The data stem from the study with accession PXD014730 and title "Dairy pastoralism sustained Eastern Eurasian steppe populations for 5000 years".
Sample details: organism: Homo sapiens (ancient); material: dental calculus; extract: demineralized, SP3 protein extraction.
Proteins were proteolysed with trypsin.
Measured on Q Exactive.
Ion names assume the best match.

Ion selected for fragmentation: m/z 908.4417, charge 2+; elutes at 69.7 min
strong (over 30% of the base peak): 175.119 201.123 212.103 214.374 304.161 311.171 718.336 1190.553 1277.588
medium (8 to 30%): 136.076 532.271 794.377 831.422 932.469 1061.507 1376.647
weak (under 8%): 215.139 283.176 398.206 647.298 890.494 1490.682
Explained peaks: 175.12 = y1; 304.16 = y2; 532.27 = y4; 647.30 = y5; 718.34 = y6; 831.42 = y7; 932.47 = y8; 1061.51 = y9; 1190.55 = y10; 1277.59 = y11; 1376.65 = y12; 1490.68 = y13; 794.38 = y14^2; 201.12 = a2; 212.10 = int(PN); 215.14 = int(TL); 311.17 = int(PNV); 398.21 = int(PNVS)
Leading candidate: DIPNVSEETLAN[Deamidated]LDER
Reliability: 99%
Next best: none in contention
Mods: deamidation on N12
Molecular formula: C75H122N20O32
Precursor error: +8.5 ppm
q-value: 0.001
Observed mass: 1814.869 Da